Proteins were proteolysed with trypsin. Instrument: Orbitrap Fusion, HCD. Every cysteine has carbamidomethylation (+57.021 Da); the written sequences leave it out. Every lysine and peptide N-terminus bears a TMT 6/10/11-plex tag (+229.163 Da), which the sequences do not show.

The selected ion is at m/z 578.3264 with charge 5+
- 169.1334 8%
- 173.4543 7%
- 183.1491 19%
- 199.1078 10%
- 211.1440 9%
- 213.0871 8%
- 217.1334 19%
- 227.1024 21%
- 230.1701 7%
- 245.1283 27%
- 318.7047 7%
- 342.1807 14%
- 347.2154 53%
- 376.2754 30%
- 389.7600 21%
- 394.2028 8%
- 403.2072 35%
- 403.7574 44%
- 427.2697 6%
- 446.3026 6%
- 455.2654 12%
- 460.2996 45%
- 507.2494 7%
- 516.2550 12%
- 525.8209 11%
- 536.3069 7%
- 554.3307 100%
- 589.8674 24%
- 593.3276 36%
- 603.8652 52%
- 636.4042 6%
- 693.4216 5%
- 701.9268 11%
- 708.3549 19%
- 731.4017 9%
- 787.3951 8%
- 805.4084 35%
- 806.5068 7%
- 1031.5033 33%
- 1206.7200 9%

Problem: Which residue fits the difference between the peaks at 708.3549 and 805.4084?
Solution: The gap equals 97.0535 and corresponds to proline (P), which has a residue mass of 97.0528.

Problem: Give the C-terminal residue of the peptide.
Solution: Lysine (K)

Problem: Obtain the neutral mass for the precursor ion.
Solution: Neutral mass = 5 × (m/z − 1.00728) = 2886.596 Da.

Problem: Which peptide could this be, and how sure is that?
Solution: AVVHGILMGVPVPFPIPEPDGCK (very high, 99%)

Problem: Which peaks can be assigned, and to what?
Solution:
376.2754: y1 +K
536.3069: y2 +C
593.3276: y3 +G
708.3549: y4 +D
805.4084: y5 +P
403.2072: y5^2+
1031.5033: y7 +PE
516.2550: y7^2+
636.4042: b4
318.7047: b4^2+
693.4216: b5 +G
347.2154: b5^2+
806.5068: b6 +I
403.7574: b6^2+
460.2996: b7^2+ +L
525.8209: b8^2+ +M
554.3307: b9^2+ +G
1206.7200: b10 +V
603.8652: b10^2+
701.9268: b12^2+ +PV
787.3951: y5-H2O
394.2028: y5-H2O^2+
507.2494: y7-H2O^2+
183.1491: PI-CO internal
199.1078: PE-CO internal
211.1440: PI internal
213.0871: PD internal
217.1334: PF-CO internal
227.1024: PE internal
245.1283: PF internal
342.1807: PFP internal
455.2654: PFPI internal
230.1701: cleaved tag

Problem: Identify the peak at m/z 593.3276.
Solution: The ion observed at m/z 593.3276 is y3. It represents the last 3 residues (GCK), charge 1+.

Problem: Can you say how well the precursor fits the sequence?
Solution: Using the theoretical m/z of 578.3254, one obtains an error of +1.7 ppm.

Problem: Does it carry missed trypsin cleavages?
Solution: The peptide contains none.

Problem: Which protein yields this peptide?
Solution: NPC intracellular cholesterol transporter 2 (NPC2, P61916), residues 72 to 94.